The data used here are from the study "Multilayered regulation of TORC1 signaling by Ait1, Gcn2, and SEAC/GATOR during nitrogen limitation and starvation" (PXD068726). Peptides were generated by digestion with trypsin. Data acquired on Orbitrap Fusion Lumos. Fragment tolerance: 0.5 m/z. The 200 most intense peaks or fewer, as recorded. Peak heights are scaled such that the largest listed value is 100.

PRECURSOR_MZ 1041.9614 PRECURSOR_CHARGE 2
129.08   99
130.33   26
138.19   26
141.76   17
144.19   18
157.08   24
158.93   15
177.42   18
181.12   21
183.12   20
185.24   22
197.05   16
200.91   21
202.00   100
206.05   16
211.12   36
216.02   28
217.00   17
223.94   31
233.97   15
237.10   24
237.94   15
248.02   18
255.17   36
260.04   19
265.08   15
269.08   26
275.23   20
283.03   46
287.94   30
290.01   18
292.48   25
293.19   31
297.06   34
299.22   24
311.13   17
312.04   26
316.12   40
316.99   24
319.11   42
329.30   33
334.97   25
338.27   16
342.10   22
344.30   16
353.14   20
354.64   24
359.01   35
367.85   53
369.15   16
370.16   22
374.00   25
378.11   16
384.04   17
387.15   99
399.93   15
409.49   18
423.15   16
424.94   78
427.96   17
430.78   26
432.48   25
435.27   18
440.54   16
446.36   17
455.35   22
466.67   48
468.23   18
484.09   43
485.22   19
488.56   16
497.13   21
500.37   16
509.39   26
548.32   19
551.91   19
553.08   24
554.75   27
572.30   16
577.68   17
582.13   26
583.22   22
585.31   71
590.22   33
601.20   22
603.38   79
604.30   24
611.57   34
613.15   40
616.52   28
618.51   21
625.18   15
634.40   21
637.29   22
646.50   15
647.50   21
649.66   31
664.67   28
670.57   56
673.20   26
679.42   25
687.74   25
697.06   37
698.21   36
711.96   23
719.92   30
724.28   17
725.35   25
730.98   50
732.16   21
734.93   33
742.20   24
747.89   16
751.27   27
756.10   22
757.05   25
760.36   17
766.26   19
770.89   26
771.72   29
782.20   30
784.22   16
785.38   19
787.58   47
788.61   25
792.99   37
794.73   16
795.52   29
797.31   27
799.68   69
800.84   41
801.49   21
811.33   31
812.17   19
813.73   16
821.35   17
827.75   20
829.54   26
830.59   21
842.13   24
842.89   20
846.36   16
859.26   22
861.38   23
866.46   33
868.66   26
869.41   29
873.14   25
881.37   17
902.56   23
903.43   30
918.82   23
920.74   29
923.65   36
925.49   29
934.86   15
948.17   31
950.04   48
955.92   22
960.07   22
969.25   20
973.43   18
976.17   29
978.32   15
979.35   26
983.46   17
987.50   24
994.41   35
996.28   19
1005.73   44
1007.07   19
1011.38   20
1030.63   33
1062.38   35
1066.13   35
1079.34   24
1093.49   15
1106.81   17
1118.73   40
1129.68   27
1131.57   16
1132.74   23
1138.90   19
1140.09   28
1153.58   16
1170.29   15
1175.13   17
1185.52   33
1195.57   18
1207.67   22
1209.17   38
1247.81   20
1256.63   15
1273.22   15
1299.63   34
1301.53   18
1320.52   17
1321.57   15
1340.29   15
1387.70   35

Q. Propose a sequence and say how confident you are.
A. SNNAPNAS[Phospho]DDDDALSQLKK [almost certain]

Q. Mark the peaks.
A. 129.08 is y1-H2O | 202.00 is b2 | 275.23 is y2 | 316.12 is b3 | 369.15 is b4-H2O | 370.16 is b4-NH3 | 387.15 is b4 | 484.09 is b5 | 603.38 is y5 | 604.30 is y5 iso1 | 787.58 is y7 | 788.61 is y7 iso1 | 902.56 is y8 | 1387.70 is y13-H3PO4

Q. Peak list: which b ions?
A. b2, b3, b4 and b5.

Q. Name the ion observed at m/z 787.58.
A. m/z 787.58 is assigned as y7, that is, the last 7 residues (ALSQLKK), charge 1+.